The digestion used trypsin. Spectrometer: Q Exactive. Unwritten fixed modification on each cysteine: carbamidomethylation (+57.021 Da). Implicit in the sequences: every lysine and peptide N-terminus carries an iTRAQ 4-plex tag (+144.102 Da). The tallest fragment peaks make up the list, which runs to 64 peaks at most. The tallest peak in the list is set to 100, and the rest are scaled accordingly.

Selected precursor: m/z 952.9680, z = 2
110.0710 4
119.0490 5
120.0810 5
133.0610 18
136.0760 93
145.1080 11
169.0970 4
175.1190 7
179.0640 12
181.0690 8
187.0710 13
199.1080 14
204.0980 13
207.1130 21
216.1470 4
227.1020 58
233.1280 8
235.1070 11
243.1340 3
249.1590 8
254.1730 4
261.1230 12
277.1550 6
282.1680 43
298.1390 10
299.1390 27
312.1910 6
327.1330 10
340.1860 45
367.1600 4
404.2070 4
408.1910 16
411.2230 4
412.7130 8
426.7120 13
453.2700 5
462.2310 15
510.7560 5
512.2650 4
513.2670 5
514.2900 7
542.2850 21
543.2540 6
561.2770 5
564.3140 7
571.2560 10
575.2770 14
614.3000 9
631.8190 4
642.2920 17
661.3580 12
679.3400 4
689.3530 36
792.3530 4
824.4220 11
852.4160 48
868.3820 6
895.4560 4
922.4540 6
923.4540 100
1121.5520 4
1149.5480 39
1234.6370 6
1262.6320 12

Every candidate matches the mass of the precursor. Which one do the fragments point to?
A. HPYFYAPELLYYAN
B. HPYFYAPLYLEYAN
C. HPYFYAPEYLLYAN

Selected: A, HPYFYAPELLYYAN. The b and y ion matches total 13 for A, 9 for B and 11 for C.

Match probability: 99%
Fragment matches:
923.4540	b_6
136.0760	imm. Y
227.1020	internal PE
852.4160	b_5
340.1860	internal PEL
282.1680	b_1
1149.5480	b_8
689.3530	b_4
299.1390	internal YY-CO
542.2850	b_3
207.1130	internal YA-CO
133.0610	y_1
642.2920	internal PYFYA
408.1910	internal PYF
575.2770	b_8²⁺
199.1080	internal PE-CO
204.0980	y_2
187.0710	y_2-NH3
661.3580	a_4
261.1230	internal PY
1262.6320	b_9
145.1080	tag ion
824.4220	a_5
235.1070	internal YA
298.1390	internal APE
327.1330	internal YY
571.2560	internal PYFY
249.1590	internal LY-CO
233.1280	internal PY-CO
514.2900	a_3
277.1550	internal LY
1234.6370	a_9
510.7560	b_7²⁺
120.0810	imm. F
453.2700	internal PELL
1121.5520	a_8
169.0970	internal AP
254.1730	a_1
895.4560	a_6
631.8190	b_9²⁺
110.0710	imm. H
411.2230	internal APEL
367.1600	y_3
243.1340	internal EL